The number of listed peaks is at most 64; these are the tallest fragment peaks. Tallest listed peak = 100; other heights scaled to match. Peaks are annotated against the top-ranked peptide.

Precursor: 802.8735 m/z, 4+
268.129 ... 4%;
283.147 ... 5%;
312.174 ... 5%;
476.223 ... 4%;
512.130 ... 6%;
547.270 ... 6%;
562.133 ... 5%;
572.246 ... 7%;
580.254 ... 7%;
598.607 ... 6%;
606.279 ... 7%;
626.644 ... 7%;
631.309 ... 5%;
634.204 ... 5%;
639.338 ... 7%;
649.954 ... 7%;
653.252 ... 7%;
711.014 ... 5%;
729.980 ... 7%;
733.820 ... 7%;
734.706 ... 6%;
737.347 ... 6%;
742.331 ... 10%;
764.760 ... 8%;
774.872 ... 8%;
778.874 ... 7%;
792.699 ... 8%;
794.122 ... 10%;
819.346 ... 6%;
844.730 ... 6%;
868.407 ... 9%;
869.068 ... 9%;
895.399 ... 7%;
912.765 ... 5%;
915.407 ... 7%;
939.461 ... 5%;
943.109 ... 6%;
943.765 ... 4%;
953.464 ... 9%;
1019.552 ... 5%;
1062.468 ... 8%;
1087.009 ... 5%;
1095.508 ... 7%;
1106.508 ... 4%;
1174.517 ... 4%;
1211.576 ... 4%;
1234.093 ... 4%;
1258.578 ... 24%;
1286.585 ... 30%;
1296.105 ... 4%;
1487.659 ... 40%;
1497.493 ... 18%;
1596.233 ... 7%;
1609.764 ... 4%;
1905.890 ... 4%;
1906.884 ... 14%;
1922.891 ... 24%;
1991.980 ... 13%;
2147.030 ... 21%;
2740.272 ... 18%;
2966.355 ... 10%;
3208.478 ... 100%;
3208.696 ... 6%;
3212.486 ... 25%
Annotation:
m/z 819.346: y9
m/z 1922.891: y20
m/z 792.699: y25^3
m/z 844.730: y27^3
m/z 868.407: y28^3
m/z 2740.272: y29
m/z 943.109: y30^3
m/z 606.279: b5
m/z 1286.585: b13
m/z 1905.890: b19
m/z 953.464: b19^2
m/z 2147.030: b21
m/z 869.068: b27^3
m/z 3208.478: prec
Matches:
* LMHSHAGVGMAGHPGLSQHLQDGAGGTEGEGGR, probability 90%
Chemical formula: C131H206N46O45S2
Calculated monoisotopic mass: 3207.4687 Da
Bond coverage: 10 of 32
From protein: Pre-B-cell leukemia transcription factor 1 (Pbx1, P41778)
Residues: 7-39
Protein's organism: Mus musculus
Residues the ladder does not order: L1-H3, G7-V8, G9-H13, P14-H19, L20-Q21, D22-A24, G25-T27, E28-R33

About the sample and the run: This sample is of Mus musculus origin. The sample: material: sperm from caudal epididymis; time: 8 weeks old; multiplexed genotypes: Tmem232 knockout and wild type. Protease for the digest: trypsin. Analysis was carried out on timsTOF Pro. The peak lists were processed by MaxQuant, which moves fragments of known charge to their 1+ m/z.